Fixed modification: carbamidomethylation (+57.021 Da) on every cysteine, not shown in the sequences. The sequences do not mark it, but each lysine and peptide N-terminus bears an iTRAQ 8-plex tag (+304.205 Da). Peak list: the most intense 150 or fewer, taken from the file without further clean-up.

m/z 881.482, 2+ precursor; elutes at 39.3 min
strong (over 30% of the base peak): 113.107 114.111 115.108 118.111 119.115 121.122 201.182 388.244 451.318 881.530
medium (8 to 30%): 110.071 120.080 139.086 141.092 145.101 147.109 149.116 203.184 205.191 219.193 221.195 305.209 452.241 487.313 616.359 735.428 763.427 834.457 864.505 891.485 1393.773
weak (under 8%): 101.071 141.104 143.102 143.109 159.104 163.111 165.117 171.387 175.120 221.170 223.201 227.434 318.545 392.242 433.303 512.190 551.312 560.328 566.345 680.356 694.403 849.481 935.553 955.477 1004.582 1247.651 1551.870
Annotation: [(101.07, "immonium Q"), (113.11, "reporter ion"), (114.11, "reporter ion"), (115.11, "reporter ion"), (118.11, "reporter ion"), (119.12, "reporter ion"), (121.12, "reporter ion"), (305.21, "whole tag"), (433.30, "y1-H2O"), (451.32, "y1"), (452.24, "b1"), (487.31, "b2-CH4SO"), (551.31, "b2"), (566.35, "y2"), (616.36, "b3-CH4SO"), (680.36, "b3"), (694.40, "y3"), (763.43, "b4-CH4SO"), (834.46, "b5-CH4SO"), (849.48, "precursor-CH4SO²⁺"), (864.51, "y5"), (891.49, "b6-CH4SO"), (935.55, "y6"), (955.48, "b6"), (1247.65, "b9-CH4SO")]
Interpretation: M[Oxidation]VEFAGLQDK [0.99]
Modifications: oxidation on M1
Elemental formula: C64[13C]14H128N18[15N]2O23S
Monoisotopic mass: 1760.9592 Da
Matched intensity: 65%
Bond coverage: 9 of 9
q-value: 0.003
Precursor neutral mass: 1760.949 Da

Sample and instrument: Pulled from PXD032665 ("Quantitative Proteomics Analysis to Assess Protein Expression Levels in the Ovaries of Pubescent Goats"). This one is from Capra hircus. The sample: strain: Anhui white goat; material: ovary; itraq mix: prepubertal and pubertal ovaries. The digesting enzyme was trypsin. The spectra were recorded on Q Exactive HF.